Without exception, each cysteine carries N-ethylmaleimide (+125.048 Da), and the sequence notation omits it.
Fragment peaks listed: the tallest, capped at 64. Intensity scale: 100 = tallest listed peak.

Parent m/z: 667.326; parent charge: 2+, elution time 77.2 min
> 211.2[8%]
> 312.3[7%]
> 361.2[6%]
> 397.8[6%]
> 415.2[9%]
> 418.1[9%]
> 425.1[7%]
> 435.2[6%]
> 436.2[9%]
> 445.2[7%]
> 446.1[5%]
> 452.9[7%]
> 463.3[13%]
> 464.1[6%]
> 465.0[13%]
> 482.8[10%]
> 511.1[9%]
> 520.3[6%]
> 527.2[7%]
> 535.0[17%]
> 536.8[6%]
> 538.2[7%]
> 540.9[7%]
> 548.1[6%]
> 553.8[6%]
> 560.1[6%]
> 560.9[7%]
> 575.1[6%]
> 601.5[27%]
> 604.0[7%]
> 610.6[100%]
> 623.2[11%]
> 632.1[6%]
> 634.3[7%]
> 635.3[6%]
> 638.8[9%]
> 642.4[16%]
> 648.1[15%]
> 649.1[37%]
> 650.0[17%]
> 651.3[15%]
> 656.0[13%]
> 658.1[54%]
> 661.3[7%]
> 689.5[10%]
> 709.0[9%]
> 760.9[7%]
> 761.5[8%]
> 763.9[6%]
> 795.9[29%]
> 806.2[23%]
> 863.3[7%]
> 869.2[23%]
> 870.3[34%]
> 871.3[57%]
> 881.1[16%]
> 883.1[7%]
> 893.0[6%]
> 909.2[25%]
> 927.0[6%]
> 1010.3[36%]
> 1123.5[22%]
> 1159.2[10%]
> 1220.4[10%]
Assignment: IPLTICDYDR (secure, 99%)
Calculated mass: 1332.6384 Da; Explained intensity: 39%; Cleavages seen: 7 of 9; Precursor neutral mass: 1332.637 Da; Order not shown by the fragments: C6-D7, Y8-D9
Peak identities:
- b2+, 211.2
- b4+, 425.1
- y3-H2O+, 435.2
- y3-NH3+, 436.2
- y3+, 452.9
- b5-H2O+, 520.3
- b5+, 538.2
- y9++, 610.6
- p-H2O++, 658.1
- y5+, 795.9
- b7-H2O+, 863.3
- b7+, 881.1
- y6+, 909.2
- y7+, 1010.3
- y8+, 1123.5
- b9+, 1159.2
- y9+, 1220.4

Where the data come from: Peptides were produced with trypsin as the protease. Mass spectrometer: Orbitrap Fusion Lumos. Fragmentation method: CID. MS2 resolution: low (0.5 m/z tolerance).